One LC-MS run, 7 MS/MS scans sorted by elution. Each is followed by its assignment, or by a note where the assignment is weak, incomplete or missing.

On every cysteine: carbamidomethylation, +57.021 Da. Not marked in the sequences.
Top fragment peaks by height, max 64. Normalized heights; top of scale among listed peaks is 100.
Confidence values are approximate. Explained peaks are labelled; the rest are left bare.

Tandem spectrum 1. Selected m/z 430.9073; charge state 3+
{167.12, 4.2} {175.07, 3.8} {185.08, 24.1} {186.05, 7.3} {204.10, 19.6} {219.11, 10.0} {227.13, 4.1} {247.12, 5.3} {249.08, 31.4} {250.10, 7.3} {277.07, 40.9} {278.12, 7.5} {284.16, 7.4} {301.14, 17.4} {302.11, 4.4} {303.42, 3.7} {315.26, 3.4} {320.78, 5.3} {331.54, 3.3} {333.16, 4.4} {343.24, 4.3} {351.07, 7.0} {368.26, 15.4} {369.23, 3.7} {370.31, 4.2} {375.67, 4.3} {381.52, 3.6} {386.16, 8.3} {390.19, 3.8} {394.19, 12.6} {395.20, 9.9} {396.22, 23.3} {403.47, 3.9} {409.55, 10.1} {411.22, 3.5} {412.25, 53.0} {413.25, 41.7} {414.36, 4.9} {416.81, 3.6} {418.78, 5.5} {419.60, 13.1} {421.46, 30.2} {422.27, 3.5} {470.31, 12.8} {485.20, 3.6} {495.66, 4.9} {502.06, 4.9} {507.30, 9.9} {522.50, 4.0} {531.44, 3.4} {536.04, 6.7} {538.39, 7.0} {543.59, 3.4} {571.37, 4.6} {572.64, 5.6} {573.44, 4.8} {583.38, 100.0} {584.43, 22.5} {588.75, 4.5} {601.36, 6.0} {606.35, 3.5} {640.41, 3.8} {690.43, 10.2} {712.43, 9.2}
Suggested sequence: unidentified

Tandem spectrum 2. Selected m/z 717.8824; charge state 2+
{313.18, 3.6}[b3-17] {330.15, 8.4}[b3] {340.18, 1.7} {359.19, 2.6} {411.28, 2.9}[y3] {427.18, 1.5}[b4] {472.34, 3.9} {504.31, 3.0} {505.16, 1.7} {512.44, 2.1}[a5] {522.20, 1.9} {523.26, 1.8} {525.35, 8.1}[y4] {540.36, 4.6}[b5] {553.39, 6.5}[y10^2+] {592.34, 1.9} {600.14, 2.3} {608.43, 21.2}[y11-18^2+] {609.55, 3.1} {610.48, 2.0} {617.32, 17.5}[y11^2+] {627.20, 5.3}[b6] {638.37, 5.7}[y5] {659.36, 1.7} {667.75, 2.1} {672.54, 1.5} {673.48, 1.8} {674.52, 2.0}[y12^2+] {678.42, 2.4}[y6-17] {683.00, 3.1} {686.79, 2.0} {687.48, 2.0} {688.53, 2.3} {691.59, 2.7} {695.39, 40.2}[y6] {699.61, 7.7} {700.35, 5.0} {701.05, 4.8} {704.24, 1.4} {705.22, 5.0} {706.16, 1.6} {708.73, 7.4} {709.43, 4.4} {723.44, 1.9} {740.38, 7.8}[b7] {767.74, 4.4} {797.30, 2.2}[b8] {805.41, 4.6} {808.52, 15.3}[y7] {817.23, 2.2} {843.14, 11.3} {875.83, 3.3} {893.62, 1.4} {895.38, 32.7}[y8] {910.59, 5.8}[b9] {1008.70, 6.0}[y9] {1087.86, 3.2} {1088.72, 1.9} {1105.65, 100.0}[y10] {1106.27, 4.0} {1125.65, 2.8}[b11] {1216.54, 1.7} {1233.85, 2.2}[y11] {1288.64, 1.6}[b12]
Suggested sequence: SNQPLSLGLNTYK
Confidence in the match: confident, 99%
Elemental formula: C63H103N17O21
Mass error: -0.8 ppm
Protein match: Alanine dehydrogenase 2 (ald2, Q931P7)
Species: Staphylococcus aureus

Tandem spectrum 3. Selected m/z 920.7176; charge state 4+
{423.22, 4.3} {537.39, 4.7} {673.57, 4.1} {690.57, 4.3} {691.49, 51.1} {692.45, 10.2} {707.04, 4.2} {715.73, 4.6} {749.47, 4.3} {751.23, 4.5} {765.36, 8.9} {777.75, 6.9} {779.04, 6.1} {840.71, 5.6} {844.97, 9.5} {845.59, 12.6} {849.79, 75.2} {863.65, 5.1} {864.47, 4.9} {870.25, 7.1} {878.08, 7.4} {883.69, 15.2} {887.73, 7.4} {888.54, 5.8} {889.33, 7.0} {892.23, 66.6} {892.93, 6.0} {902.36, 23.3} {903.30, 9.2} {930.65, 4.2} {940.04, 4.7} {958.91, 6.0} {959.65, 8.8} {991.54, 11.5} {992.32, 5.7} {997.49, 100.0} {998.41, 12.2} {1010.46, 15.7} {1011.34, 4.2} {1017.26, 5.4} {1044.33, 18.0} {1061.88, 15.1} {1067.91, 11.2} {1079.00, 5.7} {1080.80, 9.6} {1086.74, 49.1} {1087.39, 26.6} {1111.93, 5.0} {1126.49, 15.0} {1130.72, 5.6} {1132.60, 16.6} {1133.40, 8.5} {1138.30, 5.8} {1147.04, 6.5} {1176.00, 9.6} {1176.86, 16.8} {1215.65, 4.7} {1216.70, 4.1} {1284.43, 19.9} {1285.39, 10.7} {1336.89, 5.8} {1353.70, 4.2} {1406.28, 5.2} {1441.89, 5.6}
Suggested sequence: unassigned

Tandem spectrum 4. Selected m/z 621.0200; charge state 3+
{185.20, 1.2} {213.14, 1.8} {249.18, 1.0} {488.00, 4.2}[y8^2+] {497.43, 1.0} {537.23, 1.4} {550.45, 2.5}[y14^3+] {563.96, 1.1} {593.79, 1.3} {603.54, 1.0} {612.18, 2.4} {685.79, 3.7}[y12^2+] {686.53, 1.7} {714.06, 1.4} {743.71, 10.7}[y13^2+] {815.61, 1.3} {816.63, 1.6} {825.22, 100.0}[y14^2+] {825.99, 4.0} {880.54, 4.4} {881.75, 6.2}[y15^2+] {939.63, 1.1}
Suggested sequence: VLYDLAIVPTKEPFQK
Confidence in the match: fairly confident, 90%
Elemental formula: C89H141N19O24
Mass error: -0.8 ppm
Protein match: Leucine--tRNA ligase (leuS, A6QHU1)
Species: Staphylococcus aureus

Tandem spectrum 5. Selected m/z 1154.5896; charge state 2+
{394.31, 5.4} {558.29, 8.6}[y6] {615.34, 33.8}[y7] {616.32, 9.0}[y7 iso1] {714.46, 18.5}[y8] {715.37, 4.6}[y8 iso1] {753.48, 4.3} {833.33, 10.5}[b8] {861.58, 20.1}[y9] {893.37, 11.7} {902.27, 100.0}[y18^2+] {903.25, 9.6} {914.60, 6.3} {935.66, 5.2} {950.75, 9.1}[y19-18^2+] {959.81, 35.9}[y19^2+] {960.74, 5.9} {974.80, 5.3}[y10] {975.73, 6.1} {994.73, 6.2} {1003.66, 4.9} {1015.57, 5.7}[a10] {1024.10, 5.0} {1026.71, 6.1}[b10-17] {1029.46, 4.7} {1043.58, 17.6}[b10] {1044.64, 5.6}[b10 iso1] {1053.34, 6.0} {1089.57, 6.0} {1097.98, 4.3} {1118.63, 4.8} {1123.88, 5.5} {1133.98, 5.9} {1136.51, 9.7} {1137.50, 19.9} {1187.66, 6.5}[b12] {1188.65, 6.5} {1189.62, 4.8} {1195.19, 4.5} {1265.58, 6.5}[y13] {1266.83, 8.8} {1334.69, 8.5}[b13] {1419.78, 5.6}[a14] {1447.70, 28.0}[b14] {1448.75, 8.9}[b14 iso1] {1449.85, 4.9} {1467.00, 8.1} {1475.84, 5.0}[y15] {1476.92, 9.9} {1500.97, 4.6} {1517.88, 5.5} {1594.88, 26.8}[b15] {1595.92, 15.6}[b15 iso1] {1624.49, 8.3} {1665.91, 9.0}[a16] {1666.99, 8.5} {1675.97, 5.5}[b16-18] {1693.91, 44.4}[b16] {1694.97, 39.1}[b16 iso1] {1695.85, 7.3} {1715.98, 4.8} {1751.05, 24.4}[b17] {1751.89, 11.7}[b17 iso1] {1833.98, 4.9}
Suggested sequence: AGFDDGNRPIGSFLFVGPTGVGK
Confidence in the match: confident, 99%
Elemental formula: C105H158N28O31
Mass error: -0.1 ppm
Protein match: ATP-dependent Clp protease ATP-binding subunit ClpL (clpL, Q99R88)
Species: Staphylococcus aureus

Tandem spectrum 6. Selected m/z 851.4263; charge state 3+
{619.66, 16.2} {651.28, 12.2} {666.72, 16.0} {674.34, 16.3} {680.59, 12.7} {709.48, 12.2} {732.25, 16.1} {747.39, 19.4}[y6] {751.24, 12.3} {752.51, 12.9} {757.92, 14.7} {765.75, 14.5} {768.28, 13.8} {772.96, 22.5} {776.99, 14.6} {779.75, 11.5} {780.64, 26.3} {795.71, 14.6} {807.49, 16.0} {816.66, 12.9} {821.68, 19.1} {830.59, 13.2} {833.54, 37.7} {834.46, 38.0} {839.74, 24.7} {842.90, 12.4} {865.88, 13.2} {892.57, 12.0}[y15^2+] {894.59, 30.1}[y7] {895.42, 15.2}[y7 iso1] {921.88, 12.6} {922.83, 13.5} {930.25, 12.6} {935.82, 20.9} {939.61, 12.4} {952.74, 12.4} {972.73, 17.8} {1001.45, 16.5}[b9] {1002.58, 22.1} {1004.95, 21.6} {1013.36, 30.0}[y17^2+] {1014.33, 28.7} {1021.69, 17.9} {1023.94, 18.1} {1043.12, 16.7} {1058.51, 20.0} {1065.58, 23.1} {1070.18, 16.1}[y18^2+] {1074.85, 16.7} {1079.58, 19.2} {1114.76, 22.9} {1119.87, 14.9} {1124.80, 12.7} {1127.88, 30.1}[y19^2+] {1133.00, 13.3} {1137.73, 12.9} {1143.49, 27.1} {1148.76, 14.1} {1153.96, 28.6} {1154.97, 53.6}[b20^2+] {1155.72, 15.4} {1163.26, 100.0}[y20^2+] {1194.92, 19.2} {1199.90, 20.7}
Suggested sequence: NIADILEMTVEEATQFFENIPK
Confidence in the match: fairly confident, 90%
Elemental formula: C114H178N26O38S
Mass error: +2.1 ppm
Protein match: UvrABC system protein A (uvrA, P63382)
Species: Staphylococcus aureus

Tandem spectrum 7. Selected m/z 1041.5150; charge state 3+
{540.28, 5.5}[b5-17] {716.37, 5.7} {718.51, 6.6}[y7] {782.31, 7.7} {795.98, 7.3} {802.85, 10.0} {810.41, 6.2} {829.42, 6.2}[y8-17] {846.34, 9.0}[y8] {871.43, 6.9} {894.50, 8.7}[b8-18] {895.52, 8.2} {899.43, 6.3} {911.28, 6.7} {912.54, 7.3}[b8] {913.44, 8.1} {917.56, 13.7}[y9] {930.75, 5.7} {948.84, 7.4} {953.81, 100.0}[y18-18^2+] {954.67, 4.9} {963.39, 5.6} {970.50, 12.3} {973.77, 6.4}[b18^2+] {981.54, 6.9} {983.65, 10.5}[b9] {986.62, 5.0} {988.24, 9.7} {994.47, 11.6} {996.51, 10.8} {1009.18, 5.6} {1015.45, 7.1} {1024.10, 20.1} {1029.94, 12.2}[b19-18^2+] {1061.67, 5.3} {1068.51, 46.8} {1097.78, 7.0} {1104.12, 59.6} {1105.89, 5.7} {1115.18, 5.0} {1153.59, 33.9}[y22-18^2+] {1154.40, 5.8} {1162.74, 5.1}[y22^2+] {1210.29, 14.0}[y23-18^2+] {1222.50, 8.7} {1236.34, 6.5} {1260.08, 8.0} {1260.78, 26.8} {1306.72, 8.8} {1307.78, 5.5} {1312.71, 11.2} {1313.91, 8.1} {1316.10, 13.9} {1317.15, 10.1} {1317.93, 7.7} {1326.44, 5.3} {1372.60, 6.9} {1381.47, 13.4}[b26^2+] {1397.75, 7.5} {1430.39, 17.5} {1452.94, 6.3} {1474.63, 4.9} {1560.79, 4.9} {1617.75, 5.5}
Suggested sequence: QNSNIELIASENFVSEAVMEAQGSVLTNK
Confidence in the match: fairly confident, 90%
Elemental formula: C132H216N36O49S
Mass error: -0.2 ppm
Protein match: Serine hydroxymethyltransferase (glyA, A6QIV7)
Species: Staphylococcus aureus

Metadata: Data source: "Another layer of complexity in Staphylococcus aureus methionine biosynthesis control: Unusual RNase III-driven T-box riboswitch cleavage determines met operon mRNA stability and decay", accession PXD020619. Species of origin: Staphylococcus aureus subsp. aureus str. Newman. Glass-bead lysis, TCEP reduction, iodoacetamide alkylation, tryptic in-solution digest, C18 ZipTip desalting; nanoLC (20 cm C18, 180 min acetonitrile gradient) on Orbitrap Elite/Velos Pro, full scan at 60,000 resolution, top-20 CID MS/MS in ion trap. Cleaved with trypsin. Fragmented by CID. Fragment tolerance: 0.5 m/z.